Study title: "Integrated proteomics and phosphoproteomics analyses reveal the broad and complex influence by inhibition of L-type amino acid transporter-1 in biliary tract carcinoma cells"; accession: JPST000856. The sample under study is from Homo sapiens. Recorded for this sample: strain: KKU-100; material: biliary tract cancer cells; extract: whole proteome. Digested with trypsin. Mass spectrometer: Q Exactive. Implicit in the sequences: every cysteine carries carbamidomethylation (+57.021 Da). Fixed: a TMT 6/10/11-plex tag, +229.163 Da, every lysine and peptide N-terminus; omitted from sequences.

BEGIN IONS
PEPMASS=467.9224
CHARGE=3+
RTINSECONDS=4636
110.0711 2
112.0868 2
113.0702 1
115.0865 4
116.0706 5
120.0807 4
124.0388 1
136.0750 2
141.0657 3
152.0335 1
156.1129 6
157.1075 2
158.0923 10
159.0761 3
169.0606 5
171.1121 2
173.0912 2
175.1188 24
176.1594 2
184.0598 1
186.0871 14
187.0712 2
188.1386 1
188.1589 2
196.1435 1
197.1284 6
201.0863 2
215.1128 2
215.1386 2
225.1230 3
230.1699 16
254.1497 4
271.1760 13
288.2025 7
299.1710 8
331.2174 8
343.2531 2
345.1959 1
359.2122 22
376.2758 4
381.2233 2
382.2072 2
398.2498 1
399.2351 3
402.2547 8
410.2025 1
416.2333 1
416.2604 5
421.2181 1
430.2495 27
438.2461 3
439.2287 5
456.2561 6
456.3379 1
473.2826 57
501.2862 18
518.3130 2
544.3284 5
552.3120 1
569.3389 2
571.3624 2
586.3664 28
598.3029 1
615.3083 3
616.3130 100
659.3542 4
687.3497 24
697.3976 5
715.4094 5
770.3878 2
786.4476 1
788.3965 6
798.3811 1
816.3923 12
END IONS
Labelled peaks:
mz,ion
175.1188,y1
288.2025,y2
416.2604,y3
473.2826,y4
586.3664,y5
715.4094,y6
786.4476,y7
359.2122,b1
430.2495,b2
501.2862,b3
616.3130,b4
687.3497,b5
816.3923,b6
157.1075,y1-H2O
158.0923,y1-NH3
271.1760,y2-NH3
398.2498,y3-H2O
399.2351,y3-NH3
456.2561,y4-NH3
569.3389,y5-NH3
697.3976,y6-H2O
598.3029,b4-H2O
798.3811,b6-H2O
331.2174,a1
402.2547,a2
659.3542,a5
788.3965,a6
159.0761,internal AD-CO
171.1121,internal LG
173.0912,internal AE-CO
186.0871,internal GQ
187.0712,internal AD
201.0863,internal AE
299.1710,internal LGQ
112.0868,immonium R-NH3
230.1699,intact tag
ID: EAADAELGQLR
ID confidence: firm
Modified residues: only the fixed ones; Molecular formula: C56[13C]4H101N16[15N]O21; Intensity explained: 83%; Bond coverage: 10 of 10; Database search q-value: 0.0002; Order taken from the database: none